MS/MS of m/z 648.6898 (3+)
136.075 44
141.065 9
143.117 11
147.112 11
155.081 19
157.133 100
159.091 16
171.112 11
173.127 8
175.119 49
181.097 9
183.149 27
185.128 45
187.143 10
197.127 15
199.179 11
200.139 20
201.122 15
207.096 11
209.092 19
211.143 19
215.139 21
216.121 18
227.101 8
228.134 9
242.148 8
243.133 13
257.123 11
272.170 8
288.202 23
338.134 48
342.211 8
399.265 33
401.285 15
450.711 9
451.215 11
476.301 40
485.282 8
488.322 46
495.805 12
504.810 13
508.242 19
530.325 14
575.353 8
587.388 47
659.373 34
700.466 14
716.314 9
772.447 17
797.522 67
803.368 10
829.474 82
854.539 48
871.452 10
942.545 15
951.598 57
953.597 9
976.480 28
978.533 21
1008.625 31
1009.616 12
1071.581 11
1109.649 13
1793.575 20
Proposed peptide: ALGGASGGYTTGPGPLVSLLR - 0.99
Molecular formula: C86H142N24O27
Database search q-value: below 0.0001
Source protein: 2-amino-3-ketobutyrate coenzyme A ligase, mitochondrial (GCAT, O75600)
Position in protein: 266-286
Protein's organism: Homo sapiens
Neutral mass: 1943.048 Da
Order taken from the database: A1-L2, G4-T10
Peak labels: 157.133 a2, 797.522 y7, 951.598 y9, 175.119 y1, 854.539 y8, 587.388 y5, 488.322 y4, 185.128 b2, 136.075 imm Y, 476.301 y9^2, 399.265 y7^2, 1008.625 y10, 183.149 internal-PL-CO, 288.202 y2, 211.143 internal-PL, 155.081 internal-GP, 201.122 internal-SL, 401.285 y3, 700.466 y6, 504.810 y10^2, 1109.649 y11, 495.805 y10-H2O^2, 171.112 internal-LG, 143.117 internal-LG-CO, 871.452 y19-H2O^2, 228.134 internal-LGG, 242.148 b3, 173.127 internal-SL-CO

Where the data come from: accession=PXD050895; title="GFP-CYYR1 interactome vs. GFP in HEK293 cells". Sampled organism(s): Homo sapiens. Sample conditions: strain: HEK293; material: cell lysate; extract: GFP-Trap affinity pull-down. The digestion used trypsin. The instrument was Q Exactive HF-X, and the fragmentation method was HCD.